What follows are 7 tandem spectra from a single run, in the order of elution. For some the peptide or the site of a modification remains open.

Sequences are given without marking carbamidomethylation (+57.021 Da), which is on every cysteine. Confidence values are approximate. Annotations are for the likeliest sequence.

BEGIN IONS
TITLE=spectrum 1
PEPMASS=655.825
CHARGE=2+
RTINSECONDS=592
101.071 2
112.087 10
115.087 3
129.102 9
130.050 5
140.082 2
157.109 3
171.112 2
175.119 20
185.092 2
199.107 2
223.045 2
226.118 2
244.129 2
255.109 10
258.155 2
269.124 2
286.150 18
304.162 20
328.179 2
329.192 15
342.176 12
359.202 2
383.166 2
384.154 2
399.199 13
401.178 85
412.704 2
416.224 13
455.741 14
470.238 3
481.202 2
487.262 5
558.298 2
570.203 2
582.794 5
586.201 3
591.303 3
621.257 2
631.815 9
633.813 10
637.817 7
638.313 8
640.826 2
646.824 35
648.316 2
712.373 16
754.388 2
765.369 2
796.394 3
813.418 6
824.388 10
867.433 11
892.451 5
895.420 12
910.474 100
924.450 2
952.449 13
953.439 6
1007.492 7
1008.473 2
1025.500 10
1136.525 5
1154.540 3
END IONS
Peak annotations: 112.09 -> R-NH3 immonium, 130.05 -> b1, 157.11 -> y1-H2O, 171.11 -> internal PT-CO, 175.12 -> y1, 185.09 -> internal PS, 199.11 -> internal PT, 226.12 -> internal GPA, 258.16 -> a2, 269.12 -> b2-NH3, 286.15 -> b2, 328.18 -> y7(2+), 342.18 -> y3-NH3, 359.20 -> y3, 383.17 -> b3-H2O, 384.15 -> b3-NH3, 399.20 -> y4-NH3, 401.18 -> b3, 416.22 -> y4, 455.74 -> y10(2+), 470.24 -> y5-NH3, 481.20 -> b4-NH3, 487.26 -> y5, 558.30 -> y6, 582.79 -> y12-NH3(2+), 591.30 -> y12(2+), 646.82 -> parent-H2O(2+), 712.37 -> y8, 796.39 -> y9-NH3, 813.42 -> y9, 824.39 -> b8, 867.43 -> a9, 895.42 -> b9, 910.47 -> y10, 924.45 -> a10, 952.45 -> b10, 1007.49 -> y11-H2O, 1008.47 -> y11-NH3, 1025.50 -> y11, 1136.53 -> b12
Candidate: (+42.01)-SRDPTGPAAGPSR
Confidence: 0.99
Molecular formula: C53H87N19O20 | Backbone bonds with an ion: 11 of 12

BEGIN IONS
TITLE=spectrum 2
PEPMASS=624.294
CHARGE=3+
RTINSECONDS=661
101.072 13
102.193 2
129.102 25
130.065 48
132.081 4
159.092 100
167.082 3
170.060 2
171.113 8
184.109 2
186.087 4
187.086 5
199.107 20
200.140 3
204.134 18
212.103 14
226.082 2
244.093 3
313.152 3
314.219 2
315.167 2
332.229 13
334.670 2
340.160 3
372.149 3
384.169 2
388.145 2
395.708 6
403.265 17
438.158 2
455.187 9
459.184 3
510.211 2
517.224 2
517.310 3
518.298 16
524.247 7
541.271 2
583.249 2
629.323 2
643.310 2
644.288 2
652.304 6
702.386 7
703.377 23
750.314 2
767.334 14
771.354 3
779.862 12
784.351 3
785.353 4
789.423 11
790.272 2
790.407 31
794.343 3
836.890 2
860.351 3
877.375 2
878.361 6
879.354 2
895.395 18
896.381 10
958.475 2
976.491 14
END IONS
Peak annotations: 101.07 -> Q immonium, 129.10 -> y1-H2O, 159.09 -> W immonium, 171.11 -> a2, 184.11 -> internal PN-CO, 186.09 -> internal GQ, 199.11 -> b2, 200.14 -> internal AK, 204.13 -> y2, 212.10 -> internal PN, 244.09 -> internal QD, 313.15 -> b3, 314.22 -> y3-H2O, 315.17 -> y6-NH3(2+), 332.23 -> y3, 340.16 -> internal PNQ, 388.15 -> internal SGQN(+0.98), 395.71 -> y8(2+), 403.27 -> y4, 455.19 -> internal PNQD, 518.30 -> y5, 524.25 -> b5, 583.25 -> internal PNQDQ, 629.32 -> y6-NH3, 652.30 -> b6, 703.38 -> y7, 750.31 -> b7-NH3, 767.33 -> b7, 771.35 -> y14-NH3(2+), 779.86 -> y14(2+), 790.41 -> y8, 836.89 -> y15(2+), 877.38 -> b8-H2O, 878.36 -> b8-NH3, 895.40 -> b8, 958.48 -> y9-H2O, 976.49 -> y9
Candidate: TPNPNQDQWSGQN(+0.98)AKGK
Confidence: 0.75
Competing matches: TPNPNQDQWSGQ(+0.98)NAKGK 0.25
The fragments leave the site open.

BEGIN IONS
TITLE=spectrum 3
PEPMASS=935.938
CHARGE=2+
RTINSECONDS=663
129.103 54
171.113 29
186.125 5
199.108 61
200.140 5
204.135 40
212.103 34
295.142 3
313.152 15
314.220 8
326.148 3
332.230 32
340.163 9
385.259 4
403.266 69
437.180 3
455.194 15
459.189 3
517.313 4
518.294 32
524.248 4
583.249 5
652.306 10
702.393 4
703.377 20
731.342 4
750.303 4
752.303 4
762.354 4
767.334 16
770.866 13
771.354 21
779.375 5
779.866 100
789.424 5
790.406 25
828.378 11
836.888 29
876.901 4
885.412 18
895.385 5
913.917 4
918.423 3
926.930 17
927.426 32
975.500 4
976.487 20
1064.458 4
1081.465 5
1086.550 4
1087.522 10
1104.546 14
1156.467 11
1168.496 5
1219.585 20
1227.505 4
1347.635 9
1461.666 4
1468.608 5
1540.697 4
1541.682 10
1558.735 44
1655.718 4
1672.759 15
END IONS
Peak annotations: 129.10 -> y1-H2O, 171.11 -> a2, 186.13 -> y2-H2O, 199.11 -> b2, 200.14 -> internal AK, 204.14 -> y2, 212.10 -> internal PN, 295.14 -> b3-H2O, 313.15 -> b3, 314.22 -> y3-H2O, 326.15 -> internal NPN, 332.23 -> y3, 340.16 -> internal PNQ, 385.26 -> y4-H2O, 403.27 -> y4, 518.29 -> y5, 524.25 -> b5, 583.25 -> internal PNQDQ, 652.31 -> b6, 703.38 -> y7, 731.34 -> y13(2+), 750.30 -> b7-NH3, 767.33 -> b7, 770.87 -> y14-H2O(2+), 771.35 -> y14-NH3(2+), 779.87 -> y14(2+), 790.41 -> y8, 828.38 -> y15-NH3(2+), 836.89 -> y15(2+), 876.90 -> y16-NH3(2+), 885.41 -> y16(2+), 895.39 -> b8, 926.93 -> parent-H2O(2+), 927.43 -> parent-NH3(2+), 976.49 -> y9, 1081.47 -> b9, 1087.52 -> y10-NH3, 1104.55 -> y10, 1168.50 -> b10, 1219.59 -> y11, 1347.64 -> y12, 1461.67 -> y13, 1468.61 -> b13, 1541.68 -> y14-NH3, 1558.74 -> y14, 1672.76 -> y15
Candidate: TPNPNQDQWSGQN(+0.98)AKGK
Confidence: 0.99
Molecular formula: C78H119N25O29 | Backbone bonds with an ion: 14 of 16

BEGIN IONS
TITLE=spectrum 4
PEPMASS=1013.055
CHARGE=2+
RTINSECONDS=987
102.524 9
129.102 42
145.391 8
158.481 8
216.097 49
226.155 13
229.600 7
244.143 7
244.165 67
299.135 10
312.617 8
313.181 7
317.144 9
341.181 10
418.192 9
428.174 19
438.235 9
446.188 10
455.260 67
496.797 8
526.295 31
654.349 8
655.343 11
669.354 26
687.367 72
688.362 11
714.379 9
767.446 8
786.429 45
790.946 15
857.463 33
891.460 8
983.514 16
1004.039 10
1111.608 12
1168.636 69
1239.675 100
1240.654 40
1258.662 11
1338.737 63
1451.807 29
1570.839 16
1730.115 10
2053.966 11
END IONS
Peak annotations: 129.10 -> y1-H2O, 216.10 -> b2, 226.16 -> y2-H2O, 244.17 -> y2, 299.14 -> b3-H2O, 317.14 -> b3, 341.18 -> y3-NH3, 418.19 -> a4, 428.17 -> b4-H2O, 438.24 -> y4-NH3, 446.19 -> b4, 455.26 -> y4, 526.30 -> y5, 654.35 -> y6, 669.35 -> b6-H2O, 687.37 -> b6, 767.45 -> y7, 786.43 -> b7, 857.46 -> b8, 891.46 -> b17(2+), 983.51 -> y9, 1004.04 -> parent-H2O(2+), 1111.61 -> y10, 1168.64 -> y11, 1239.68 -> y12, 1240.65 -> b12-H2O, 1258.66 -> b12, 1338.74 -> y13, 1451.81 -> y14, 1570.84 -> b15
Candidate: SQTEKLVAGKSQ(+0.98)IQAPNPK
Confidence: 0.98
Molecular formula: C87H149N25O30 | Backbone bonds with an ion: 14 of 18

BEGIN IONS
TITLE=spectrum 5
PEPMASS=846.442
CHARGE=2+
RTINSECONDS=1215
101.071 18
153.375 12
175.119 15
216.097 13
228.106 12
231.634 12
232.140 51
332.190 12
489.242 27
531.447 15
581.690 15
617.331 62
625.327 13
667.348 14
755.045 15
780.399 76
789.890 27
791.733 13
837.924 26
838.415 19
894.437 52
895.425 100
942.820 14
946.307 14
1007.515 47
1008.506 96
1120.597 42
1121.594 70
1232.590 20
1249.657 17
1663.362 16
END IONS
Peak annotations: 101.07 -> Q immonium, 175.12 -> y1, 216.10 -> internal SQ, 232.14 -> y2, 489.24 -> y4, 617.33 -> y5, 625.33 -> y10(2+), 667.35 -> b7-NH3, 780.40 -> y6, 789.89 -> y14(2+), 837.92 -> parent-NH3(2+), 895.43 -> y7, 1008.51 -> y8, 1121.59 -> y9, 1249.66 -> y10
Candidate: LGGSQQLLN(+0.98)YKQEGR
Confidence: 0.90
Competing matches: LGGSQQ(+0.98)LLNYKQEGR 0.10
The fragments leave the site open.
Molecular formula: C72H118N22O25 | Backbone bonds with an ion: 10 of 14

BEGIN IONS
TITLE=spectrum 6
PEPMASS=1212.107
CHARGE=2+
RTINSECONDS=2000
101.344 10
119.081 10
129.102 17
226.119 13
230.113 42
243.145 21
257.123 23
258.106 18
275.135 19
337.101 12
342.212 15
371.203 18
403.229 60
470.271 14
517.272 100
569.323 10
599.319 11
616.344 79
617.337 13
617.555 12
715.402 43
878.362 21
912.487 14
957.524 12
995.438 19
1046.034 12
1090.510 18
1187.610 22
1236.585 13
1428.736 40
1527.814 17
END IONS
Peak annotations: 230.11 -> b2, 243.15 -> internal NK, 257.12 -> y2-H2O, 258.11 -> y2-NH3, 275.14 -> y2, 342.21 -> internal VNK, 371.20 -> internal NKQ, 403.23 -> y3, 470.27 -> internal VNKQ, 517.27 -> y4, 599.32 -> y5-NH3, 616.34 -> y5, 715.40 -> y6, 878.36 -> b9-H2O, 957.52 -> y8, 995.44 -> b10, 1090.51 -> b11-H2O, 1187.61 -> y10, 1236.59 -> b12, 1527.81 -> y13
Candidate: TQGGSQSSYVLQTEELVVNKQQ
Confidence: 0.90
Molecular formula: C102H167N29O39 | Backbone bonds with an ion: 10 of 21

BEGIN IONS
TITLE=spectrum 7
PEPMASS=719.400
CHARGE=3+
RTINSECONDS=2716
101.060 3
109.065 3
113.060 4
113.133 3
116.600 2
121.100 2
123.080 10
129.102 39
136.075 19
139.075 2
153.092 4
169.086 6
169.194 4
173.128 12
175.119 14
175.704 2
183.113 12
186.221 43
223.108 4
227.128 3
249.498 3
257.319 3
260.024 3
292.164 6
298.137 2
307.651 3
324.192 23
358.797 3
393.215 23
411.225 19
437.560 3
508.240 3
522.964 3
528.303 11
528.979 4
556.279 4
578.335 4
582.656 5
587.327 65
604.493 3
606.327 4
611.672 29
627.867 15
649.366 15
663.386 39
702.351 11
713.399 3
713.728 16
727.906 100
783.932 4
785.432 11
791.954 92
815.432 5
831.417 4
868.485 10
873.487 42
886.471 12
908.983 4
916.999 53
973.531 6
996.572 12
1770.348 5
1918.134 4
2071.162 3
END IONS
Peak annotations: 136.08 -> Y immonium, 175.12 -> y1, 183.11 -> a2, 292.16 -> internal YK, 324.19 -> b3, 393.22 -> b4-H2O, 411.23 -> b4, 508.24 -> internal SYKE, 556.28 -> b5-H2O, 578.34 -> y10(2+), 587.33 -> y5, 611.67 -> y16(3+), 627.87 -> y11(2+), 649.37 -> y17(3+), 663.39 -> y12(2+), 702.35 -> y6, 713.40 -> parent-H2O(3+), 713.73 -> parent-NH3(3+), 727.91 -> y13(2+), 785.43 -> b14(2+), 791.95 -> y14(2+), 815.43 -> y7, 831.42 -> b7, 873.49 -> y15(2+), 886.47 -> y8, 917.00 -> y16(2+), 973.53 -> y17(2+)
Candidate: (-17.03)-QVLSYKEAVLRAIDGINQR
Confidence: 0.99
Molecular formula: C95H158N28O29 | Backbone bonds with an ion: 13 of 18

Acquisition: Sample origin: Homo sapiens. Conditions of this sample: material: ejaculated spermatozoa. Fragmentation: HCD.